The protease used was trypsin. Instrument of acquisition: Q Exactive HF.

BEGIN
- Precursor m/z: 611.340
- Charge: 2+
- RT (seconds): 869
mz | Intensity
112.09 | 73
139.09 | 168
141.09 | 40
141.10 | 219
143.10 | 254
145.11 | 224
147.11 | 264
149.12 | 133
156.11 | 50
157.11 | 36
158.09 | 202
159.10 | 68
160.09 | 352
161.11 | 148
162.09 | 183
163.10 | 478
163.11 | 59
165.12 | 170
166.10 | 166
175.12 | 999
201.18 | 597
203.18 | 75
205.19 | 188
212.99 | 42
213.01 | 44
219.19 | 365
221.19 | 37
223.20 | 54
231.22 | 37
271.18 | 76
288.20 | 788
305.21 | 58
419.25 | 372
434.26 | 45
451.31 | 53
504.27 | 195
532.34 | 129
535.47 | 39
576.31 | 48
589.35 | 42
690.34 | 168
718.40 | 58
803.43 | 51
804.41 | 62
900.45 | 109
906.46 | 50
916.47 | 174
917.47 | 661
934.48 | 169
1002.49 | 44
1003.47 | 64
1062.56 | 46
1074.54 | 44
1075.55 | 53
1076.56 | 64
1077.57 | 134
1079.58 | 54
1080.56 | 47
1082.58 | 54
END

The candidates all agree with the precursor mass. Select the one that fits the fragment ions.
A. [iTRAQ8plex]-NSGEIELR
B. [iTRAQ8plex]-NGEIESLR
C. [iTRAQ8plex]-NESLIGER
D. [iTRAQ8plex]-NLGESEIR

D fits best. b and y ions matched to peaks: 5 for A, 7 for B, 3 for C and 10 for D.

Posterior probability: 99%
Peak annotations: 112.09 = immonium R-NH3 | 157.11 = y1-H2O | 158.09 = y1-NH3 | 175.12 = y1 | 271.18 = y2-NH3 | 288.20 = y2 | 305.21 = cleaved tag | 419.25 = b1 | 504.27 = y4 | 532.34 = b2 | 589.35 = b3 | 690.34 = y6 | 718.40 = b4 | 803.43 = y7 | 916.47 = b6-H2O | 934.48 = b6